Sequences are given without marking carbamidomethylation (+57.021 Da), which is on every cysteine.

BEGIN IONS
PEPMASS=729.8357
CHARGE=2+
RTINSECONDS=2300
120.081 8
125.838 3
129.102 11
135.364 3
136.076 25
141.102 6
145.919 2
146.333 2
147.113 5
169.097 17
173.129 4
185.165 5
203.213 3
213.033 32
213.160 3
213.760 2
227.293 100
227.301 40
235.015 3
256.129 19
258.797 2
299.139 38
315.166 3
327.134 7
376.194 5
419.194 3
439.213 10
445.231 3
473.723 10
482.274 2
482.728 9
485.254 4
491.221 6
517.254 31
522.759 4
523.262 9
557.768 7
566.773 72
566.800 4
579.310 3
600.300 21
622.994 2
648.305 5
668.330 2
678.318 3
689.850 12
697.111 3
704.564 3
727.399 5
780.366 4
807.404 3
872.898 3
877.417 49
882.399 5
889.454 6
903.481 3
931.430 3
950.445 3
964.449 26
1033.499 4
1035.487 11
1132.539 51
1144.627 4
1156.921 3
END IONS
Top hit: YYPASPW[Trp->Kynurenin]VDNSR
Estimated confidence: fairly high, 90%
Alternatives: none found
Modifications: oxidation to kynurenine on W7
Elemental formula: C66H91N17O21
Protein match: Voltage-dependent calcium channel subunit alpha-2/delta-1 (CACNA2D1, P54289)
Location: 217-228
Precursor neutral mass: 1457.657 Da
Residues the ladder does not order: W7-V8, N10-R12
Marked peaks: 566.773 -> y(10)^2+, 1132.539 -> y(10), 877.417 -> y(7), 299.139 -> a(2), 964.449 -> y(8), 136.076 -> imm Y, 256.129 -> internal PAS, 169.097 -> internal PA, 1035.487 -> y(9), 473.723 -> y(8)-H2O^2+, 439.213 -> y(7)^2+, 482.728 -> y(8)^2+, 557.768 -> y(10)-H2O^2+, 327.134 -> b(2), 491.221 -> y(4), 141.102 -> internal PA-CO, 376.194 -> y(3), 648.305 -> y(11)^2+, 780.366 -> y(6), 419.194 -> internal YPAS, 950.445 -> b(8)-H2O

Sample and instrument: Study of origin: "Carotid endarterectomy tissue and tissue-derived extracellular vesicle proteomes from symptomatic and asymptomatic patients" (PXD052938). The sample comes from Homo sapiens. Proteolysis was carried out with trypsin. Run on Orbitrap Exploris 480, fragmented with HCD.